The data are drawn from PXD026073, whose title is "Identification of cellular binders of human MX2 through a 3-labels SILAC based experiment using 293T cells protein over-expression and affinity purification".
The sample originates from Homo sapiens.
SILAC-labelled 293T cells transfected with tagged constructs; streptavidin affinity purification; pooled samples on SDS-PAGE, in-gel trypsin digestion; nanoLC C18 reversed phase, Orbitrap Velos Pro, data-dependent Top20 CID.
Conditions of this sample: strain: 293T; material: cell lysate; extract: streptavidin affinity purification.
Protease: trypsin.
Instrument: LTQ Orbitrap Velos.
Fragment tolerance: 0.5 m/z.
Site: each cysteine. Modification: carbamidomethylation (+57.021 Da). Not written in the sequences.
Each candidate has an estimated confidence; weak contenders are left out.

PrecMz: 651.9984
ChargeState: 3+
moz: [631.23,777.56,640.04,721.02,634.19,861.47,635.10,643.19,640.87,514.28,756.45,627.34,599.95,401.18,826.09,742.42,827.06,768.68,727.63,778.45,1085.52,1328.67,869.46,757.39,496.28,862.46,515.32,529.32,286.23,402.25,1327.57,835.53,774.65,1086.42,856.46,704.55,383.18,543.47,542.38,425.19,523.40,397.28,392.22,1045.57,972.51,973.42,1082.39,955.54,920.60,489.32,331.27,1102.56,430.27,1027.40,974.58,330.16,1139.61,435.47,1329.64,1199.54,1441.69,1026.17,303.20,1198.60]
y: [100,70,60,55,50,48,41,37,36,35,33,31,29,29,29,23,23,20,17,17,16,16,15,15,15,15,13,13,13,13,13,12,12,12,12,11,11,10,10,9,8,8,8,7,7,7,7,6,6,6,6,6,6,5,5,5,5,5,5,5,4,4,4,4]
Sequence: DGLNEAWADLLELIDTR[+10.0083] - near certain, 99%
Mods: a heavy SILAC label on R17
Calculated mass: 1952.9719 Da
Error: +0.8 ppm
Bonds covered: 8 of 16
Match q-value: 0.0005
Measured neutral mass: 1952.973 Da
Residues the ladder does not order: D1-E5, A6-D9, T16-R17
Marked peaks: y2 286.23 | b4-NH3 or y3-H2O 383.18 | y3 401.18 | y7++ 435.47 | y4-H2O 496.28 | y4 514.28 | y4 13C 515.32 | b5 529.32 | b10++ 543.47 | b11++ 599.95 | y5 627.34 | y12-H2O++ 704.55 | b13++ 721.02 | y6 756.45 | y6 13C 757.39 | b14++ 777.56 | b15-H2O++ or y14-H2O++ 826.09 | y7 869.46 | b9 972.51 | b10 1085.52 | b10 13C 1086.42 | b11 1198.60 | b12 1327.57